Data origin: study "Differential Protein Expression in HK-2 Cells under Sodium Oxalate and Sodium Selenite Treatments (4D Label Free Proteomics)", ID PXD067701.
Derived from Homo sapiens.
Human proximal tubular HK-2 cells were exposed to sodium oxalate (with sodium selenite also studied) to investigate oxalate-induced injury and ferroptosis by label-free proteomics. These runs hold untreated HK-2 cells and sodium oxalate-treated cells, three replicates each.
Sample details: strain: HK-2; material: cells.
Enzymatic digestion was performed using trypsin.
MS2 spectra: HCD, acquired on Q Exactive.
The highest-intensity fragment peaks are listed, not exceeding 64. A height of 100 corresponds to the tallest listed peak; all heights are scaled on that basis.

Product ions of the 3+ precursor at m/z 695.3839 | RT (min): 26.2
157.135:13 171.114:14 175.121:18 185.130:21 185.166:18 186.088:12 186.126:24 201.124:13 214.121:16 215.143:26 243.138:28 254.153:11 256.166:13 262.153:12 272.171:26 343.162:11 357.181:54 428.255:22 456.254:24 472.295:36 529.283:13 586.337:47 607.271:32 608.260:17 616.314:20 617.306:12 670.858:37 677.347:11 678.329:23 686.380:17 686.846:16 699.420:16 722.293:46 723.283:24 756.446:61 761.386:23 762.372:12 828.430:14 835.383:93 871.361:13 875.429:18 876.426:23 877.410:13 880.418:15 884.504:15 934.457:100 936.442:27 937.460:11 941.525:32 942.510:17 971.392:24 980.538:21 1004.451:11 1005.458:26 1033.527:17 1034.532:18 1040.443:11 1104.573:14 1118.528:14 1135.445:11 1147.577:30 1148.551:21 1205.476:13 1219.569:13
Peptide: IVKPQTSPEYGQGINPISR (prob. 0.99)
Calculated mass: 2083.1062 Da
Mass error: +11.3 ppm
Matched intensity: 20%
Cleavages seen: 9 of 18
Source protein: Double-stranded RNA-binding protein Staufen homolog 1 (STAU1, O95793)
Protein's organism: Homo sapiens
Observed mass: 2083.130 Da
Specificity: one end was not made by the enzyme
Fragment annotation:
157.135 13 ?
171.114 14 ?
175.121 18 y1
185.130 21 ?
185.166 18 a2
186.088 12 ?
186.126 24 ?
201.124 13 ?
214.121 16 ?
215.143 26 ?
243.138 28 ?
254.153 11 ?
256.166 13 ?
262.153 12 y2
272.171 26 ?
343.162 11 ?
357.181 54 ?
428.255 22 ?
456.254 24 ?
472.295 36 y4
529.283 13 ?
586.337 47 y5
607.271 32 ?
608.260 17 ?
616.314 20 ?
617.306 12 ?
670.858 37 ?
677.347 11 ?
678.329 23 ?
686.380 17 ?
686.846 16 ?
699.420 16 y6
722.293 46 ?
723.283 24 ?
756.446 61 y7
761.386 23 ?
762.372 12 ?
828.430 14 ?
835.383 93 ?
871.361 13 ?
875.429 18 ?
876.426 23 ?
877.410 13 ?
880.418 15 ?
884.504 15 y8
934.457 100 ?
936.442 27 ?
937.460 11 ?
941.525 32 y9
942.510 17 ?
971.392 24 ?
980.538 21 b9
1004.451 11 ?
1005.458 26 ?
1033.527 17 ?
1034.532 18 ?
1040.443 11 ?
1104.573 14 y10
1118.528 14 ?
1135.445 11 ?
1147.577 30 ?
1148.551 21 ?
1205.476 13 ?
1219.569 13 ?